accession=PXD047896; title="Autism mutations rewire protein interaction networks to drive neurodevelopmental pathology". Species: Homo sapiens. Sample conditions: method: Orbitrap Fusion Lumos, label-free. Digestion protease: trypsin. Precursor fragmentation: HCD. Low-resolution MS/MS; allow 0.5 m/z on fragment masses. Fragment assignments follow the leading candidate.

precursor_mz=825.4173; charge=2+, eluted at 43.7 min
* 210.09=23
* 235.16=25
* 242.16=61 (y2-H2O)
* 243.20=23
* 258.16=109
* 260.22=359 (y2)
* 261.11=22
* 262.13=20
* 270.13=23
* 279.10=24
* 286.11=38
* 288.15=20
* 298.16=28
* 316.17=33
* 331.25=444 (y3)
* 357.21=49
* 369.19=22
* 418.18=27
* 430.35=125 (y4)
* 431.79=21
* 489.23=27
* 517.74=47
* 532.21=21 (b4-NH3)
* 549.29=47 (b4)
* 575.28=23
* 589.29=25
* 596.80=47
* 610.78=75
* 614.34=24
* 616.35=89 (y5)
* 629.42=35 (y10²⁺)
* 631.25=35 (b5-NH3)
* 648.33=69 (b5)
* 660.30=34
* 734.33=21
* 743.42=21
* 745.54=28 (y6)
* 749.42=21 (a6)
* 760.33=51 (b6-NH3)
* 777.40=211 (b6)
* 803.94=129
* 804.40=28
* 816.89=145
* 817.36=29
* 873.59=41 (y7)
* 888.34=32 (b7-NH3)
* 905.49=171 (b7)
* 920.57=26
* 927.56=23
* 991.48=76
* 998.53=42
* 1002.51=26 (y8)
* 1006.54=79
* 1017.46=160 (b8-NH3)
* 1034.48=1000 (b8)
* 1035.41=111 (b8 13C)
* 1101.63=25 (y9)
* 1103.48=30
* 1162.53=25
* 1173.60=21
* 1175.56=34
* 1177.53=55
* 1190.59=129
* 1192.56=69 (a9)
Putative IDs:
#1 (carb)-AYDRVEQEWVAIK [85%]
Molecular formula: C74H112N20O23; Intensity explained: 65%; Cleavages seen: 9 of 12; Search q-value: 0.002; Protein: Dual specificity tyrosine-phosphorylation-regulated kinase 1A (DYRK1A, Q13627); Protein's organism: Homo sapiens; Residues whose order the peaks leave open: A1-D3, I12-K13